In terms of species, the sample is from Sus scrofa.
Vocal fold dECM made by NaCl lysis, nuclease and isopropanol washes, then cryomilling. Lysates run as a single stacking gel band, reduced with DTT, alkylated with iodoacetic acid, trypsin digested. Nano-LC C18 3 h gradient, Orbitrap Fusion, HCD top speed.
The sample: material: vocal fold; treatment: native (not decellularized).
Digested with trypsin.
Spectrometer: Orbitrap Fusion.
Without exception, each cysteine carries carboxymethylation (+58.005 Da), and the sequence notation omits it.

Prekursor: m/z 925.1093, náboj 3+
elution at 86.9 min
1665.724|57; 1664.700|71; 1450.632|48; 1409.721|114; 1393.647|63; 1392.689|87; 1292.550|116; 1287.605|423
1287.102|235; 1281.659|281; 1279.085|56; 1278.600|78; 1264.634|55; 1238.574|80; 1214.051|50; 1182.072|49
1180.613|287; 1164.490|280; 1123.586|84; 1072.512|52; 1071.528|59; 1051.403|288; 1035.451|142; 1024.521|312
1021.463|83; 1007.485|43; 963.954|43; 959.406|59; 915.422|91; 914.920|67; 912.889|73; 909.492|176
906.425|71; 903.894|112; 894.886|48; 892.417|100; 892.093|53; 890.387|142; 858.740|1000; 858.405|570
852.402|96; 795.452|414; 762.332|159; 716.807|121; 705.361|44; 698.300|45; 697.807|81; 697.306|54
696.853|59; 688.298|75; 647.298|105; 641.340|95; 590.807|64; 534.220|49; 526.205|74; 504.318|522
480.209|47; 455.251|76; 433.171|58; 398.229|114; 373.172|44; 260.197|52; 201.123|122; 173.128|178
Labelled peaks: 260.197 (y2 +IK), 504.318 (y4 +PF), 795.452 (y7 +PGH), 398.229 (y7^2+), 909.492 (y8 +N), 455.251 (y8^2+), 1024.521 (y9 +D), 1123.586 (y10 +V), 1180.613 (y11 +G), 590.807 (y11^2+), 1281.659 (y12 +T), 1409.721 (y13 +Q), 705.361 (y13^2+), 963.954 (y17^2+), 1238.574 (y22^2+), 1287.102 (y23^2+ +P), 858.405 (y23^3+), 201.123 (b2 +VT), 1007.485 (y9-NH3), 1264.634 (y12-NH3), 1392.689 (y13-NH3), 696.853 (y13-NH3^2+), 1278.600 (y23-NH3^2+), 173.128 (a2), 373.172 (internal-TGVD), 433.171 (internal-PN[Deamidated]GY), 534.220 (internal-PN[Deamidated]GYT), 647.298 (internal-PN[Deamidated]GYTL), 858.740 (y23^3+ isotope), 1287.605 (y23^2+ isotope)
Matches:
* VTPN[Deamidated]GYTLDQCIQTGVDNPGHPFIK [fairly confident, 90%]
Mods: deamidation on N4
Chemical formula: C122H185N31O41S
Theoretical neutral mass: 2772.3065 Da
Matched intensity: 65%
Backbone bonds with an ion: 12 of 24
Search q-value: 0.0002